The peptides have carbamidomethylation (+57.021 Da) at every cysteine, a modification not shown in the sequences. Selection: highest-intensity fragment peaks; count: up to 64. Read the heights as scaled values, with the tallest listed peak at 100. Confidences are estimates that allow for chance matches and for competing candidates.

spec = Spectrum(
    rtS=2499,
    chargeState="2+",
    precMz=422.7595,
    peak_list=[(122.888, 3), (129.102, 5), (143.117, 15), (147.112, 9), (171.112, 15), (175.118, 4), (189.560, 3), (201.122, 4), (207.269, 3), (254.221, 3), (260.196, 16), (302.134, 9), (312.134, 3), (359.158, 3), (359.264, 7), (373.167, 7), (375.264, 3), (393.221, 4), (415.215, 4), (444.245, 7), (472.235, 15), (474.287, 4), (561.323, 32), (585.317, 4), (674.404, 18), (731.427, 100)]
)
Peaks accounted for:
m/z 147.112: y1 +K
m/z 260.196: y2 +L
m/z 359.264: y3 +V
m/z 474.287: y4 +D
m/z 561.323: y5 +S
m/z 674.404: y6 +I
m/z 731.427: y7 +G
m/z 171.112: b2 +IG
m/z 585.317: b6
m/z 129.102: y1-H2O
m/z 143.117: a2
m/z 201.122: internal-IS
m/z 302.134: internal-SDV
m/z 373.167: internal-GISD
m/z 415.215: internal-ISDV
Putative IDs:
  IGISDVLK, secure, 99%
Theoretical neutral mass: 843.5066 Da | Error: -2.5 ppm | Bonds covered: 7 of 7 | Source protein: Tr-type G domain-containing protein (hbs-1, P90922) | Protein positions: 413-420 | Species: Caenorhabditis elegans | Observed mass: 843.504 Da

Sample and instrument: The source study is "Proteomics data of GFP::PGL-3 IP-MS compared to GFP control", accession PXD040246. The sample originates from Caenorhabditis elegans. The digest was prepared with trypsin. Measured on Orbitrap Exploris 480 (HCD).